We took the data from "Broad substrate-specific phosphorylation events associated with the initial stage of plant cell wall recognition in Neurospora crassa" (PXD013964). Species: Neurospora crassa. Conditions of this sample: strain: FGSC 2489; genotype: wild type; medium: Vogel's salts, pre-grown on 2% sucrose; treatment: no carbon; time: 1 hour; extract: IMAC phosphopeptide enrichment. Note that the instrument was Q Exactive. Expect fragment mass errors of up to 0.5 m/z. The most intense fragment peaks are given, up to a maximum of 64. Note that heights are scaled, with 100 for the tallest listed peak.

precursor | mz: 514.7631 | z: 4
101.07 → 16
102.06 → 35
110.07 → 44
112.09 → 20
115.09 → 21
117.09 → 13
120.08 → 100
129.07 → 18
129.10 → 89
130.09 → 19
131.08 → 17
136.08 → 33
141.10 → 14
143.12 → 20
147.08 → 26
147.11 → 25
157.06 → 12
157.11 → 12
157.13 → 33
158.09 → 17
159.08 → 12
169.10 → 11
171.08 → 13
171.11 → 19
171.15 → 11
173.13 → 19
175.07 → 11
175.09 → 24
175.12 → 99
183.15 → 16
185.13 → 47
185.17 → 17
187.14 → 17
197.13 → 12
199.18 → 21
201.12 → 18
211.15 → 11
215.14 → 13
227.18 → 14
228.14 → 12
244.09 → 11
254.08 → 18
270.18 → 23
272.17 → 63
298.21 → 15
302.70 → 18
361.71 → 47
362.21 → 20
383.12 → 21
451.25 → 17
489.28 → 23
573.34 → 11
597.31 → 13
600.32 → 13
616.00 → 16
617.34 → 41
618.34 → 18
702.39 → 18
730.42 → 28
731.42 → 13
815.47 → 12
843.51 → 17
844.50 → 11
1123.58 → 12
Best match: IPSRPITPATSDPQRS(ph)PR
Reliability: confident, 98%
Other contenders: -
Modifications: phosphorylation on S16; Formula: C84H143N28O30P; Error: -1.4 ppm; Observed mass: 2055.023 Da
Peaks accounted for: 175.12: y1, 272.17: y2, 1123.58: y9, 211.15: b2, 298.21: b3, 157.13: y1-H2O, 254.08: y2-H2O, 361.71: y6-H3PO4++, 183.15: a2, 270.18: a3